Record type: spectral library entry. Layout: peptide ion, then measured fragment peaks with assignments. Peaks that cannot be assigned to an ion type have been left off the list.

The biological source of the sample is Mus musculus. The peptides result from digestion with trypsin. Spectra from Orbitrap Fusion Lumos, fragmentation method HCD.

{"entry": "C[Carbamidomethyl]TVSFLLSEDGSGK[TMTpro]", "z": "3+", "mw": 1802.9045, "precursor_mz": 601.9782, "Mz": [102.055, 145.061, 189.087, 217.082, 234.091, 235.108, 244.075, 262.085, 305.215, 317.695, 332.109, 343.144, 348.192, 361.155, 430.177, 451.320, 508.342, 577.244, 595.374, 634.384, 652.396, 690.329, 708.340, 749.411, 767.423], "intensity": [9, 9, 13, 21, 8, 9, 12, 14, 8, 8, 15, 14, 11, 9, 11, 44, 100, 12, 25, 8, 33, 14, 12, 12, 24], "ann": ["immonium E", "GS internal", "SE-CO internal", "SE internal", "a2", "SF internal", "b2-H2O", "b2", "cleaved tag", "y4-H2O++", "SED internal", "b3-H2O", "SFL internal", "b3", "b4-H2O", "y1", "y2", "b5-H2O", "y3", "y4-H2O", "y4", "b6-H2O", "b6", "y5-H2O", "y5"]}
How sure: 99%

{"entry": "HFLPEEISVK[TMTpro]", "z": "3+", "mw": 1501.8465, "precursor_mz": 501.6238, "Mz": [102.055, 110.071, 159.113, 183.113, 187.108, 201.124, 227.103, 248.140, 257.140, 285.135, 305.215, 338.135, 340.188, 356.146, 380.209, 398.219, 451.321, 469.230, 550.389, 619.412, 624.315, 637.422, 725.363, 735.348, 753.358, 838.450, 866.442, 935.464], "intensity": [9, 9, 20, 4, 3, 2, 5, 3, 8, 33, 5, 2, 2, 10, 44, 43, 100, 6, 28, 3, 20, 41, 7, 3, 47, 2, 3, 7], "ann": ["immonium E", "immonium H", "SV-CO internal", "IS-H2O internal", "SV internal", "IS internal", "PE internal", "b4++", "a2", "b2", "cleaved tag", "PEE-H2O internal", "LPE internal", "PEE internal", "b3-H2O", "b3", "y1", "LPEE internal", "y2", "y3-H2O", "b5", "y3", "a6", "b6-H2O", "b6", "a7", "b7", "b8-H2O"]}
How sure: 99%

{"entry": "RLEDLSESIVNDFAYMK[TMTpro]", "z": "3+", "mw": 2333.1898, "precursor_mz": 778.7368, "Mz": [120.080, 136.075, 230.076, 329.145, 451.320, 582.362, 627.348, 745.426, 816.459, 843.423, 912.442, 930.455, 1043.532, 1371.676], "intensity": [35, 29, 18, 26, 100, 68, 15, 65, 26, 22, 32, 33, 38, 31], "ann": ["immonium F", "immonium Y", "ND internal", "VND internal", "y1", "y2", "b5", "y3", "y4", "b7", "b8-H2O", "b8", "b9", "b12"]}
How sure: 99%

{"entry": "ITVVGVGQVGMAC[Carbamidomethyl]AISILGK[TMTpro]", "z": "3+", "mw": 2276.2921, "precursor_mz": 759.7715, "Mz": [104.053, 173.129, 197.128, 201.123, 215.139, 232.075, 296.197, 305.215, 314.208, 413.278, 451.319, 452.287, 470.299, 508.342, 551.354, 569.365, 621.426, 734.511, 754.443, 821.543, 853.513, 910.534, 1041.573], "intensity": [4, 6, 7, 5, 7, 6, 21, 11, 5, 4, 28, 6, 5, 100, 5, 8, 49, 5, 5, 12, 7, 7, 4], "ann": ["immonium M", "TV-CO internal", "b2-H2O", "TV internal", "b2", "AC[Carbamidomethyl] internal", "b3-H2O", "cleaved tag", "b3", "b4", "y1", "b5-H2O", "b5", "y2", "b6-H2O", "b6", "y3", "y4", "b8", "y5", "b9", "b10", "b11"]}
How sure: 99%

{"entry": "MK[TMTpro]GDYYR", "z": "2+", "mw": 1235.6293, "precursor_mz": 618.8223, "Mz": [112.087, 136.076, 158.092, 175.119, 305.214, 321.156, 336.119, 338.182, 484.217, 501.246, 564.350, 736.400, 899.467], "intensity": [5, 26, 7, 48, 9, 8, 6, 8, 6, 100, 6, 44, 7], "ann": ["immonium R-NH3", "immonium Y", "y1-NH3", "y1", "cleaved tag", "y2-NH3", "GDY internal", "y2", "y3-NH3", "y3", "b2", "b4", "b5"]}
How sure: 90%

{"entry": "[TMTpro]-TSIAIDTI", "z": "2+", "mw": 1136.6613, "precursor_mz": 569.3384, "Mz": [157.134, 185.128, 189.087, 199.071, 215.139, 217.082, 229.118, 233.150, 300.155, 305.214, 330.166, 406.262, 475.284, 493.294, 578.384, 588.368, 606.379, 649.421, 677.416, 762.505, 790.500, 905.527, 988.566], "intensity": [5, 5, 11, 2, 5, 12, 8, 18, 4, 3, 16, 9, 7, 27, 11, 8, 55, 6, 100, 3, 14, 20, 3], "ann": ["IA-CO internal", "IA internal", "DT-CO internal", "DT-H2O internal", "y2-H2O", "DT internal", "ID internal", "y2", "AID internal", "cleaved tag", "y3-H2O", "b1", "b2-H2O", "b2", "a3", "b3-H2O", "b3", "a4", "b4", "a5", "b5", "b6", "b7-H2O"]}
How sure: 99%